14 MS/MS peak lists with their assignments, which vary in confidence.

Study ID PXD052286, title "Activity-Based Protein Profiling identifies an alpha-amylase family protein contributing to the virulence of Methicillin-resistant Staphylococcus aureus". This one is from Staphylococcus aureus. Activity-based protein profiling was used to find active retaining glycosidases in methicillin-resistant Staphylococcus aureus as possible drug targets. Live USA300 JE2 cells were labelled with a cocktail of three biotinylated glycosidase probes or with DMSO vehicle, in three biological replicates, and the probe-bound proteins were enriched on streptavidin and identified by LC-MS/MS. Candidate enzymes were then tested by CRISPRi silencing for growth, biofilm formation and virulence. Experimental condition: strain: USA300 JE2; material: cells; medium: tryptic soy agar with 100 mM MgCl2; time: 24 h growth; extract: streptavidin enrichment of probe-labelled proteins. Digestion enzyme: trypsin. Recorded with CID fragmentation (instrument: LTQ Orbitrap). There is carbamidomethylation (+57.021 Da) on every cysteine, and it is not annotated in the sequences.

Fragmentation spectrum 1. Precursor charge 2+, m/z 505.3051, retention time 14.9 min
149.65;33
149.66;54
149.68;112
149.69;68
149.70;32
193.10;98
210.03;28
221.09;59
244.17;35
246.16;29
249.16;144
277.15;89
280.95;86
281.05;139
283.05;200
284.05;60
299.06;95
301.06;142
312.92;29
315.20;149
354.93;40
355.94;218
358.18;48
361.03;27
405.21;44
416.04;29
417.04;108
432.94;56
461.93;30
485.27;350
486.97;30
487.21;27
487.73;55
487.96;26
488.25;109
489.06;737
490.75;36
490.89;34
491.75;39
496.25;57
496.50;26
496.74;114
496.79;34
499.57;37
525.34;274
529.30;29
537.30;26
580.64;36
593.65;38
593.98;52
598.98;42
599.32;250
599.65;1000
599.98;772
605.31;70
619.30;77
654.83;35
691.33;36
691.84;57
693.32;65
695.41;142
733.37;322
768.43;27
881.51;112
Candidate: KLQDPIPAK [low]
Fragment matches:
y3 315.20
b4 485.27
prec-NH3 2+ 496.79
y5 525.34
b6 695.41
y7 768.43
y8 881.51

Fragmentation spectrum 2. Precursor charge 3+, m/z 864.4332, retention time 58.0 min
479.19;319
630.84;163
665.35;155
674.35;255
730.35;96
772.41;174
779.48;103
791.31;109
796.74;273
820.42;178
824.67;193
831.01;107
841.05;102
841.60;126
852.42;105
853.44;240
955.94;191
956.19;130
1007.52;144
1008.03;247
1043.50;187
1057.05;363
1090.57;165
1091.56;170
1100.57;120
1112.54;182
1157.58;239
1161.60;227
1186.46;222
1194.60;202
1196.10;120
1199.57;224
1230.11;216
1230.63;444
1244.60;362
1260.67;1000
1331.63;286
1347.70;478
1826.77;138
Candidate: FLIGIGQTEMAVSPVNQDIVSMGAN [low]
Fragment matches:
y5 479.19
b10 1090.57
b11 1161.60
y12 1244.60
b12 1260.67
y13 1331.63
b13 1347.70

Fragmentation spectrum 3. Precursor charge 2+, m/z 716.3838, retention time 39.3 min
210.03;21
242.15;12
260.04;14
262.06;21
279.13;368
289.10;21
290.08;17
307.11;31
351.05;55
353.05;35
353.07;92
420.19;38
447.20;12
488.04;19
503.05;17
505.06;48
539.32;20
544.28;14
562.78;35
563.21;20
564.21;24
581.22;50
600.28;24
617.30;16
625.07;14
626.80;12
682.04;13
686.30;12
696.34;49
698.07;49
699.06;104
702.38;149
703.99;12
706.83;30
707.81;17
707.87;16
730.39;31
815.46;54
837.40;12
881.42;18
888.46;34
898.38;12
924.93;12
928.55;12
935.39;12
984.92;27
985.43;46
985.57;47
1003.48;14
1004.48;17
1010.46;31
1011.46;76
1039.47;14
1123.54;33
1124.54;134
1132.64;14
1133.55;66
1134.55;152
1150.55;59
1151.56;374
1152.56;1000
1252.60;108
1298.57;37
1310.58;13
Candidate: NANFGLLPSLETR [moderate]
Fragment matches:
b4 447.20
b6-NH3 600.28
b6 617.30
y6 702.38
prec-NH3 2+ 707.87
b7 730.39
y7 815.46
y8 928.55
y9 985.57
y10 1132.64

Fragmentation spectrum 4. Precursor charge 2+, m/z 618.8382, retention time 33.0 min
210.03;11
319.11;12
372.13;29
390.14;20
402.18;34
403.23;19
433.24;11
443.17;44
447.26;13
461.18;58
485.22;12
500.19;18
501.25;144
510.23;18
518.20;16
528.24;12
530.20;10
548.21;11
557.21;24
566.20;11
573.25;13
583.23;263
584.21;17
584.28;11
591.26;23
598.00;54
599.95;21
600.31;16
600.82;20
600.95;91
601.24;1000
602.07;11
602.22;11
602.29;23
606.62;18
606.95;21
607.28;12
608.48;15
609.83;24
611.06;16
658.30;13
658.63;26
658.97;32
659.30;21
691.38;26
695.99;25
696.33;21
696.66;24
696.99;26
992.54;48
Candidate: MISTITMVGVGK [low]
Fragment matches:
prec-H2O 2+ 609.83
y7 691.38
y10 992.54

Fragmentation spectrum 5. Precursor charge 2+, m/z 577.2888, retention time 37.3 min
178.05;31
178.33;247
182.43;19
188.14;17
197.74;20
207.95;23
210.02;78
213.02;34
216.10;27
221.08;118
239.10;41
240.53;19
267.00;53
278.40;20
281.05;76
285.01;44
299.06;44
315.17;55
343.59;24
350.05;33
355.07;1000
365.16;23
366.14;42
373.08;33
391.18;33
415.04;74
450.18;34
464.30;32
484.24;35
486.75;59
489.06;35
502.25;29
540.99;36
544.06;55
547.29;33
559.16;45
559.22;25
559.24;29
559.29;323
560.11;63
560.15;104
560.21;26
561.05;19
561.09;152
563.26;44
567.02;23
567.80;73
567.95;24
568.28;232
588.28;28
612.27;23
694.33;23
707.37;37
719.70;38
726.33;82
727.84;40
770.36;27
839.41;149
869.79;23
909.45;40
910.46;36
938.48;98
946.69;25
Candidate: NTVLYLMHY [very high]
Order not shown by the fragments: N1-T2, M7-H8
Fragment matches:
b2 216.10
b3 315.17
y3 450.18
b8 2+ 486.75
y4 563.26
prec-H2O 2+ 568.28
y5 726.33
y6 839.41
y7 938.48

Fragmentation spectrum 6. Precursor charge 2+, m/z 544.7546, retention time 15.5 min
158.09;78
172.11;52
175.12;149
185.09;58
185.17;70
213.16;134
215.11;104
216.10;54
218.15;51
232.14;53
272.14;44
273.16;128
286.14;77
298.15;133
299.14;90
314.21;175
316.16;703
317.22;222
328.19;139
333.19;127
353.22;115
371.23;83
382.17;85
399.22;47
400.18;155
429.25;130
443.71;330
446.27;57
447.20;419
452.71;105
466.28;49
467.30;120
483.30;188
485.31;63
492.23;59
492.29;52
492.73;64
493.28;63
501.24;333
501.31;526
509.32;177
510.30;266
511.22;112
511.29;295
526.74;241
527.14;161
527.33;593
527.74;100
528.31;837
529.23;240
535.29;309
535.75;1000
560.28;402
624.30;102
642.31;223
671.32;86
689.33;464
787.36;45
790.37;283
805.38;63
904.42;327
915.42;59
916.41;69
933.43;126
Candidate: SPNTEIYQH [very high]
Protein: Pyruvate carboxylase (pycA, A0A0H3JRU9) | Residues: 824-832 | Protein's organism: Staphylococcus aureus | Order not shown by the fragments: none
Fragment matches:
b2 185.09
int. NT 216.10
y4-NH3 2+ 272.14
b3 299.14
b4-H2O 382.17
b4 400.18
y7-H2O 2+ 443.71
y3 447.20
y7 2+ 452.71
y8-H2O 2+ 492.23
y8-H2O 2+ M+1 492.73
y8 2+ 501.24
b5-H2O 511.22
b5 529.23
prec-H2O 2+ 535.75
y4 560.28
b6-H2O 624.30
b6 642.31
y5-H2O 671.32
y5 689.33
b7-H2O 787.36
y6 790.37
b7 805.38
y7 904.42
b8-H2O 915.42
b8-NH3 916.41
b8 933.43

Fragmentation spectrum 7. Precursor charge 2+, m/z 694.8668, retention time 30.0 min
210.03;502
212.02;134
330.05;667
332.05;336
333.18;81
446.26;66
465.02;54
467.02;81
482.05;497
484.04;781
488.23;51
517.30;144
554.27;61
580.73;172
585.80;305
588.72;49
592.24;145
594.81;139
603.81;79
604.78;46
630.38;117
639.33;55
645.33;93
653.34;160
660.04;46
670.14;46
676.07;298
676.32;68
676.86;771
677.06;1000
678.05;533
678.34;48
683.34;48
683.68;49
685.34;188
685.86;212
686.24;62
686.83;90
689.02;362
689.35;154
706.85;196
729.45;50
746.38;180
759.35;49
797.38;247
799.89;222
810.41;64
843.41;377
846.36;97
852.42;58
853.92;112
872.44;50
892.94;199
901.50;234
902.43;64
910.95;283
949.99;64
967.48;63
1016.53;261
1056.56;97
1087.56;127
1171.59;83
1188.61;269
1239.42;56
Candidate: VTTADGDVLALDAK [very high]
Protein: Succinate--CoA ligase [ADP-forming] subunit beta (sucC, P66871) | Residues: 202-215 | Protein's organism: Staphylococcus aureus | Order not shown by the fragments: G6-D7, A13-K14
Fragment matches:
y3 333.18
y4 446.26
b5 488.23
y5 517.30
y12-H2O 2+ 585.80
y12 2+ 594.81
y6 630.38
y13 2+ 645.33
prec-H2O 2+ 685.86
y7 729.45
b8 759.35
b9 872.44
y9 901.50
y10 1016.53
b11 1056.56
y11 1087.56
b12 1171.59
y12 1188.61

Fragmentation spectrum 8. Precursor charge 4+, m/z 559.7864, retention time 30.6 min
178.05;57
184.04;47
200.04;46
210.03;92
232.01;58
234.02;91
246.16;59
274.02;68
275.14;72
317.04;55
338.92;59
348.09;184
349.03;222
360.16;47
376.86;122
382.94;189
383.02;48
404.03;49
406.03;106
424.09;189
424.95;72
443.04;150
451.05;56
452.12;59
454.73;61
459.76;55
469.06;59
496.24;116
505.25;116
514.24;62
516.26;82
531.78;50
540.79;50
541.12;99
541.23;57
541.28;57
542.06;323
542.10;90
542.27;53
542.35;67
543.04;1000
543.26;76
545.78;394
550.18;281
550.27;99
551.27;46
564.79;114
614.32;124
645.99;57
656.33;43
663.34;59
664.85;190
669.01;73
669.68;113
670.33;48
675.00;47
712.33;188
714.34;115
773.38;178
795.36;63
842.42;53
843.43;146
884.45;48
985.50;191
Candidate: LTNHEAELTVPFDISHGEVK [low] or LTNHEAELTVPFDLSHGEVK [low]
Fragment matches for the leading candidate:
int. PFD 360.16
y10 3+ 376.86
b8 2+ 454.73
b9-H2O 2+ 496.24
b9 2+ 505.25
y9 2+ 516.26
b10-H2O 2+ 545.78
y10 2+ 564.79
y11 2+ 614.32
y6 656.33
y12 2+ 664.85
b7 795.36
y8 884.45

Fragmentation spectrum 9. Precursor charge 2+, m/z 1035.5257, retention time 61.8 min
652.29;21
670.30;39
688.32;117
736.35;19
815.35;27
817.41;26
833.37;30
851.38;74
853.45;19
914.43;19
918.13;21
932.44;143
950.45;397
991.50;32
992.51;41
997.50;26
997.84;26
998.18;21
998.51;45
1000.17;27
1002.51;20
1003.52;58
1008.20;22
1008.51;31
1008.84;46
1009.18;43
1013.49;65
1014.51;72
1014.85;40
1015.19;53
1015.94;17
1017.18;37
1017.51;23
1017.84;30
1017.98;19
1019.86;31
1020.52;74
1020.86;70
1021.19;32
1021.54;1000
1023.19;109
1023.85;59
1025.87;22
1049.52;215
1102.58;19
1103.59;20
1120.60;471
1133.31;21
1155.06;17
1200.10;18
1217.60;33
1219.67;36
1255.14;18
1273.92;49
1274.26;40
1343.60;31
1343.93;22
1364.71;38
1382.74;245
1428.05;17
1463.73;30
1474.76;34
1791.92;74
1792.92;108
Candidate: VDSTEGVYVVPAFVGLGTPY [high]
Protein: Glycerol kinase (glpK, P63741) | Residues: 335-354 | Protein's organism: Staphylococcus aureus | Order not shown by the fragments: V1-V7, P11-A12, F13-V14, G15-T18, P19-Y20
Fragment matches:
b7-H2O 670.30
b7 688.32
b8-H2O 833.37
b8 851.38
y8 853.45
b9-H2O 932.44
b9 950.45
y10-H2O 1003.52
y10 1021.54
b10 1049.52
y11 1120.60
b12 1217.60
y12 1219.67
y13-H2O 1364.71
y13 1382.74
b14 1463.73
b18 1791.92
b18 M+1 1792.92

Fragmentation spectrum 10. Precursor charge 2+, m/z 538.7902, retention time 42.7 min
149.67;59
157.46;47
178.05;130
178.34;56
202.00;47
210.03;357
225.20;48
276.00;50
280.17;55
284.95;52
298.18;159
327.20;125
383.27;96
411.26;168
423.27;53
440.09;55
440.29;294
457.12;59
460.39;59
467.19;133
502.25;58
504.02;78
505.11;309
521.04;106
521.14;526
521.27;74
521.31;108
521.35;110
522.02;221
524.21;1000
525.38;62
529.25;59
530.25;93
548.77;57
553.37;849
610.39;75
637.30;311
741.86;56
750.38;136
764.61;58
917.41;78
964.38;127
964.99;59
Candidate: NLVLLGGGYGN [moderate]
Fragment matches:
b3 327.20
int. VLLG 383.27
b4 440.29
y5 467.19
y6 524.21
a5 525.38
b5 553.37
b6 610.39
y7 637.30
y8 750.38

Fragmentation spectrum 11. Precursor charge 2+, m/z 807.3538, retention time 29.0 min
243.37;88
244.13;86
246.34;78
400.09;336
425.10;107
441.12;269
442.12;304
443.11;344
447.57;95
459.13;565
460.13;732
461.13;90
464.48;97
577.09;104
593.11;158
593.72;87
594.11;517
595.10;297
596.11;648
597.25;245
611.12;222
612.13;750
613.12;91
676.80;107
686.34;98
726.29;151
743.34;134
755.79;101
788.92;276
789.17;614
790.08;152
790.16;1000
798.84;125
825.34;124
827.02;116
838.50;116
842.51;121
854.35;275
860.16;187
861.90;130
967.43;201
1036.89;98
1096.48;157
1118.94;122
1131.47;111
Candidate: FNQQELQEFCDR [high]
Order not shown by the fragments: F1-N2, F9-R12
Fragment matches:
y4 597.25
y10 2+ 676.80
y5 726.29
b6-NH3 743.34
prec-NH3 2+ 798.84
y6 854.35
y7 967.43
y8 1096.48

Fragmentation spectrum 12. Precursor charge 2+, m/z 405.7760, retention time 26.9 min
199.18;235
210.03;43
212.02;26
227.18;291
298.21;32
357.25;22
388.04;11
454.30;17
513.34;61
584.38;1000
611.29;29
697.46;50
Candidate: ILAGVPIK [very high]
Order not shown by the fragments: G4-V5, P6-K8
Fragment matches:
a2 199.18
b2 227.18
b3 298.21
y3 357.25
b5 454.30
y5 513.34
y6 584.38
y7 697.46

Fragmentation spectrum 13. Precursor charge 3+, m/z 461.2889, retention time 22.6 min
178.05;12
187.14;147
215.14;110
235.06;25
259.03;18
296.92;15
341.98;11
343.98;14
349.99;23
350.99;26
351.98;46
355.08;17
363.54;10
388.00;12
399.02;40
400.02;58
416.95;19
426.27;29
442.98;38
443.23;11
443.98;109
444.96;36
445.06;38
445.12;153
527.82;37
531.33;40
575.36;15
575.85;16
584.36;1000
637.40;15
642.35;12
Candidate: TIIKPGLQASVVR [low]
Fragment matches:
a2 187.14
b2 215.14
b8 2+ 426.27
y10 2+ 527.82
y5 531.33
y11-H2O 2+ 575.36
y11-NH3 2+ 575.85
y11 2+ 584.36
y6-NH3 642.35

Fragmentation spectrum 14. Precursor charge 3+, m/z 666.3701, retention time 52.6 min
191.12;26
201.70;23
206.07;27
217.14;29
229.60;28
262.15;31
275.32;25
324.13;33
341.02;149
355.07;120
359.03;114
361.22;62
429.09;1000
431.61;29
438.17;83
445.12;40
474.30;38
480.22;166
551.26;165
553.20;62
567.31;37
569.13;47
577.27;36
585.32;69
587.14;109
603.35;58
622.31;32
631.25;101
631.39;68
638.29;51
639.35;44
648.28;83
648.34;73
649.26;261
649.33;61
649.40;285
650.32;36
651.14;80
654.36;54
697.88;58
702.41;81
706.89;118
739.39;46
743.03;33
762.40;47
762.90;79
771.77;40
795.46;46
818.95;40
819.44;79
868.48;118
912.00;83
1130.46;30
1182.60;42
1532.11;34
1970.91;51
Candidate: ISLN[Deamidated]GVPISNDAIVELVSR [high]
Order not shown by the fragments: I1-V6, P7-I8, S9-A12, S18-R19
Fragment matches:
y2 262.15
y3 361.22
y4 474.30
b6-H2O 567.31
b6 585.32
y5 603.35
y13-H2O 2+ 697.88
y6 702.41
y13 2+ 706.89
b8 795.46
b12 1182.60